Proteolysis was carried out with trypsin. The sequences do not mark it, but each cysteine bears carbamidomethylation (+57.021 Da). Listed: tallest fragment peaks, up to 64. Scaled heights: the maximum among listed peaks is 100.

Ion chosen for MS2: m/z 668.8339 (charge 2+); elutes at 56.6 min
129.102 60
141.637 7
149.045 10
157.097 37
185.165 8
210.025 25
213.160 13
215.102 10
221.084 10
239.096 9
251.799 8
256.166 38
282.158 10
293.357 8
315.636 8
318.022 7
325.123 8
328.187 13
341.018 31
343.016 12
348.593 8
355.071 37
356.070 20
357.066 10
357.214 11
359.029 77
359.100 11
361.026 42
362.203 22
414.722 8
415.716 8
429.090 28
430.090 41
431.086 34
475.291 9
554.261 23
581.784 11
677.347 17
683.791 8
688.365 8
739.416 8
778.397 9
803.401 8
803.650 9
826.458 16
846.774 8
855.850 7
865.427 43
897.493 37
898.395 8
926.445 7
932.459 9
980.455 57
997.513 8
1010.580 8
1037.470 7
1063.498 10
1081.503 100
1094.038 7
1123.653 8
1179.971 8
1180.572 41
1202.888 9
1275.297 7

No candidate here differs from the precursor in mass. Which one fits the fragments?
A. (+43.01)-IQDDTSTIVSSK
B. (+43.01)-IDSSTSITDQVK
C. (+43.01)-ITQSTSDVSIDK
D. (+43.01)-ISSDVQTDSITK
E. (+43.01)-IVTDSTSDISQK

Option E, (+43.01)-IVTDSTSDISQK. Matching the b and y ions to the spectrum gives 2 for A, 2 for B, 2 for C, 2 for D and 11 for E.

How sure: 0.85
Fragment ions:
- y3, 362.20
- y4, 475.29
- y6, 677.35
- y7, 778.40
- y8, 865.43
- y9, 980.46
- y10, 1081.50
- y11, 1180.57
- b1, 157.10
- b2, 256.17
- b3, 357.21
- y10-18, 1063.50
- y11-18^2, 581.78
- a1, 129.10